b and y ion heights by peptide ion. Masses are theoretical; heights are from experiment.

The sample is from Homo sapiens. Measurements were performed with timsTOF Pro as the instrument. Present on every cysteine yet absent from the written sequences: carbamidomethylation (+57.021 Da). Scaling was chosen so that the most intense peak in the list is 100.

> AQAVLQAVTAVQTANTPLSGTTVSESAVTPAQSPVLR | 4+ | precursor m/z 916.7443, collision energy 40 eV
200.103 47 b2
271.140 60 b3
286.182 37 y5++
370.208 29 b4
434.256 47 y8++
483.293 51 b5
484.324 30 y4
484.780 52 y9++
534.314 53 y10++
571.356 25 y5
611.351 44 b6
613.349 65 y12++
682.388 32 b7
699.415 32 y6
721.386 45 y14++
770.452 24 y7
781.457 52 b8
821.444 39 y16++
867.505 100 y8
882.504 37 b9
900.479 23 y18++
953.541 29 b10
968.552 40 y9
1049.063 28 y21++
1052.610 47 b11
1067.621 22 y10
1099.587 27 y22++
1180.668 32 b12
1225.690 25 y12
1281.716 22 b13
1354.733 6 y13
1466.796 13 b15

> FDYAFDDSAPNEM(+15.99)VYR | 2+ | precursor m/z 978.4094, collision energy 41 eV
263.103 29 b2
338.182 71 y2
426.166 100 b3
437.251 51 y3
497.203 94 b4
584.286 56 y4
644.271 38 b5
713.329 44 y5
759.298 35 b6
827.372 19 y6
874.325 40 b7
924.424 61 y7
961.357 34 b8
995.461 21 y8
1032.395 47 b9
1082.494 22 y9
1129.447 8 b10
1197.521 24 y10
1312.547 48 y11
1459.616 16 y12

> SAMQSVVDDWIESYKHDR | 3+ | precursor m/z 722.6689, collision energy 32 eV
214.106 33 y3++
290.117 45 b3
290.146 24 y2
418.175 37 b4
427.205 46 y3
467.723 32 y7++
505.208 24 b5
555.300 25 y4
604.276 39 b6
617.304 32 y9++
674.818 24 y10++
703.344 17 b7
718.363 41 y5
732.331 25 y11++
781.865 34 y12++
805.395 40 y6
818.371 19 b8
831.400 66 y13++
874.916 72 y14++
934.438 21 y7
938.930 20 b16++
938.945 100 y15++
996.444 6 b17++
1004.465 20 y16++
1047.522 24 y8
1348.628 13 y10
1463.655 24 y11
1562.723 40 y12

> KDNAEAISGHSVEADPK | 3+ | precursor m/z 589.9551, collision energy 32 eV
244.166 100 y2
358.172 29 b3
429.209 33 b4
555.762 49 b11++
558.252 21 b5
559.272 30 y5
605.297 37 b12++
629.289 35 b6
658.341 17 y6
669.818 28 b13++
670.328 46 y13++
742.373 28 b7
745.373 32 y7
762.850 60 b15++
762.868 30 y15++
820.382 31 y16++
882.432 6 y8
886.427 41 b9
939.453 24 y9
1023.485 28 b10
1026.485 25 y10

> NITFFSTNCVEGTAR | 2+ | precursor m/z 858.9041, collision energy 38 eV
228.134 51 b2
246.156 33 y2
329.182 90 b3
347.204 24 y3
404.225 93 y4
476.250 67 b4
533.268 88 y5
623.319 85 b5
632.336 52 y6
710.351 37 b6
792.367 51 y7
811.398 17 b7
906.410 53 y8
925.441 33 b8
1007.457 100 y9
1085.472 25 b9
1094.490 72 y10
1184.541 10 b10
1241.558 80 y11
1388.626 24 y12
1489.674 48 y13

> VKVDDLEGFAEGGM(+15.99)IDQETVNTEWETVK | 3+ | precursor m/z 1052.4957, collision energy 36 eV
476.271 30 y4
553.280 91 y9++
659.320 70 b13++
662.351 58 y5
732.354 89 y12++
789.379 89 b15++
789.868 27 y13++
791.393 47 y6
799.420 27 b7
846.410 40 y14++
856.441 34 b8
975.443 51 b18++
976.949 100 y17++
1003.509 11 b9
1006.484 59 y8
1025.967 91 b19++
1041.470 74 y18++
1074.547 55 b10
1075.502 29 b20++
1076.989 43 y19++
1105.552 11 y9
1179.034 28 y21++
1183.047 79 b22++
1203.589 37 b11
1206.600 33 y10
1247.568 45 b23++
1260.611 43 b12
1300.097 25 y23++
1317.632 30 b13
1335.643 45 y11
1455.653 63 b26++

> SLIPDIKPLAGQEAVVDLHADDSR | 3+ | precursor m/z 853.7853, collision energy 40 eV
201.123 28 b2
262.151 56 y2
314.207 53 b3
350.654 45 y6++
377.178 39 y3
407.196 34 y7++
464.710 45 y8++
492.205 67 y4
514.244 100 y9++
526.287 53 b5
553.334 53 b11++
563.242 32 y5
563.778 34 y10++
599.297 46 y11++
617.364 42 b12++
639.371 25 b6
663.818 17 y12++
700.301 56 y6
717.404 52 b14++
756.358 43 y14++
791.876 22 y15++
813.385 47 y7
848.418 41 y16++
864.519 16 b8
896.945 69 y17++
928.412 29 y8
960.992 56 y18++
1017.534 44 y19++
1027.480 42 y9
1092.089 47 b21++
1123.574 88 y21++
1126.549 17 y10
1149.602 23 b22++
1197.586 25 y11
1233.720 18 b12
1326.628 20 y12
1362.763 13 b13

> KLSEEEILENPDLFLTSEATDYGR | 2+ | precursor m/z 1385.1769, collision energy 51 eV
682.315 40 y6
716.346 100 b6
829.430 49 b7
898.390 79 y8
942.514 67 b8
1185.600 19 b10
1698.797 56 y15

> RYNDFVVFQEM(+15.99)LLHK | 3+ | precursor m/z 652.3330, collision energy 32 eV
275.124 24 b4++
284.172 37 y2
397.256 20 y3
434.215 26 b3
447.727 22 b7++
510.340 31 y4
521.261 29 b8++
531.276 18 y8++
549.242 100 b4
580.810 34 y9++
630.344 5 y10++
657.375 33 y5
696.310 53 b5
703.879 10 y11++
723.330 47 b11++
786.418 24 y6
795.378 64 b6
818.414 25 y13++
894.447 25 b7
914.476 38 y7
1041.515 12 b8
1061.545 30 y8
1160.613 24 y9

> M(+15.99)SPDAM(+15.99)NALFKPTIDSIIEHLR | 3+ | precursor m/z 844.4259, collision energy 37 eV
235.075 65 b2
425.262 11 y3
434.256 79 y7++
447.154 61 b4
518.192 67 b5
554.305 78 y4
647.362 100 y11++
665.227 11 b6
667.389 69 y5
711.409 62 y12++
718.831 52 b13++
775.373 35 b14++
779.270 38 b7
780.473 10 y6
784.943 52 y13++
841.485 66 y14++
850.307 38 b8
867.505 42 y7
876.403 41 b16++
877.004 51 y15++
934.025 52 y16++
963.391 29 b9
982.532 11 y8
989.487 51 b18++
1007.543 46 y17++
1043.062 75 y18++
1095.616 46 y9
1100.575 76 y19++
1110.459 18 b10
1149.102 37 y20++
1179.079 42 b21++
1192.618 25 y21++
1196.663 9 y10
1293.716 63 y11

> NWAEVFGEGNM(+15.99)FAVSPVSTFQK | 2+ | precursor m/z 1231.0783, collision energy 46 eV
501.209 53 b4
610.320 40 y5
747.346 34 b6
806.441 21 y7
893.473 100 y8

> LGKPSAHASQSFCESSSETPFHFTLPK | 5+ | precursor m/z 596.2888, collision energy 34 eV
244.166 100 y2
299.208 43 b3
346.198 48 b7++
357.250 77 y3
396.261 16 b4
458.297 55 y4
489.262 60 b10++
493.777 61 y8++
532.778 50 b11++
544.300 28 y9++
605.366 20 y5
606.312 61 b12++
652.338 73 y11++
691.389 45 b7
739.370 45 y13++
742.425 64 y6
762.426 21 b8
889.493 20 y7
977.516 8 b10
986.546 7 y8
1064.548 28 b11
1087.594 9 y9

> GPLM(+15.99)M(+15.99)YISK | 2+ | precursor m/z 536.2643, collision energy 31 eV
234.145 83 y2
268.166 66 b3
347.229 54 y3
415.201 98 b4
510.292 48 y4
562.236 62 b5
657.328 29 y5
804.363 36 y6
917.447 100 y7

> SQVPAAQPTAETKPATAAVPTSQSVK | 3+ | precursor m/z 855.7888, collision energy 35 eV
216.098 39 b2
246.181 49 y2
315.166 56 b3
412.219 31 b4
461.272 6 y4
483.256 57 b5
554.293 58 b6
628.846 27 y13++
649.352 37 y6
655.341 31 b13++
682.352 28 b7
692.893 53 y14++
743.417 75 y15++
746.404 67 y7
807.938 12 y16++
825.428 28 b17++
845.473 38 y8
860.947 37 b18++
880.452 17 b9
910.481 57 b19++
942.507 40 y19++
951.489 14 b10
959.007 22 b20++
987.547 29 y10
1006.537 31 y20++
1042.055 30 y21++
1053.047 13 b22++
1077.574 15 y22++
1088.595 40 y11
1117.077 14 b23++
1126.100 100 y23++
1175.634 23 y24++
1256.684 7 y13